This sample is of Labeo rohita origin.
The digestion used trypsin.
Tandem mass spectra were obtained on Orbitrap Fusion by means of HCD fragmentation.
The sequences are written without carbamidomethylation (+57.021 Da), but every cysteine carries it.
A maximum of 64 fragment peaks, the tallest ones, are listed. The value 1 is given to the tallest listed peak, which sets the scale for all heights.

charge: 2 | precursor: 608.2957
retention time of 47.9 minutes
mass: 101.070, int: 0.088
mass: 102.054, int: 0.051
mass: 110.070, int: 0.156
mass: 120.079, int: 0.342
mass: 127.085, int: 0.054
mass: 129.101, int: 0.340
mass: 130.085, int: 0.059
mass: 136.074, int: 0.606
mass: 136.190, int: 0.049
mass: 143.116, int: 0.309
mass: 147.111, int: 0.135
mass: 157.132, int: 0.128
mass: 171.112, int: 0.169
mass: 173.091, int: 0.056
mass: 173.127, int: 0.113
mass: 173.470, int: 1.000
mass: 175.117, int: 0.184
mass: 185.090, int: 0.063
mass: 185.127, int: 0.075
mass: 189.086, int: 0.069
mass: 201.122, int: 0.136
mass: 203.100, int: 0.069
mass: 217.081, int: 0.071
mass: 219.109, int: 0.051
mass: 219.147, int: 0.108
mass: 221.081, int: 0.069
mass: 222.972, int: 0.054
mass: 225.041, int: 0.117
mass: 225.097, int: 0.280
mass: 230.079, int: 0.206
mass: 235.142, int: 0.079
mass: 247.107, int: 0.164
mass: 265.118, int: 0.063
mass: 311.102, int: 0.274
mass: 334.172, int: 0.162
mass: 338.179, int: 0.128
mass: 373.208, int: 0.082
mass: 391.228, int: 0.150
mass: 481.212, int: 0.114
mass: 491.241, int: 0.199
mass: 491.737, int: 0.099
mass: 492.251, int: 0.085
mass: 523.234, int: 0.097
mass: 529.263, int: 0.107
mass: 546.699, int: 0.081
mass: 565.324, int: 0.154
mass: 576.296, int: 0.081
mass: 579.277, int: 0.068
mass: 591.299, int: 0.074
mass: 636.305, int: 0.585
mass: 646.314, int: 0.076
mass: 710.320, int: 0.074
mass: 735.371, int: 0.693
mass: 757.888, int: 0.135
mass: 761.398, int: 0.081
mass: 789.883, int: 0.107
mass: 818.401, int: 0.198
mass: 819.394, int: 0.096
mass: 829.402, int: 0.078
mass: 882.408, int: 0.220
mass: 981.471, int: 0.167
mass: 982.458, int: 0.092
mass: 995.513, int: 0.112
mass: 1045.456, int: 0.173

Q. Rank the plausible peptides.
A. AVYM[+15.9949]VGSYGPR
Reliability: 99%

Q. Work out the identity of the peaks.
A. 735.371 y7, 136.074 immonium Y, 636.305 y6, 143.116 a2, 882.408 y8, 491.241 y9-CH4SO^2+, 818.401 y8-CH4SO, 175.117 y1, 1045.456 y9, 171.112 b2, 981.471 y9-CH4SO, 334.172 b3, 481.212 b4, 523.234 y9^2+, 492.251 y4, 579.277 y5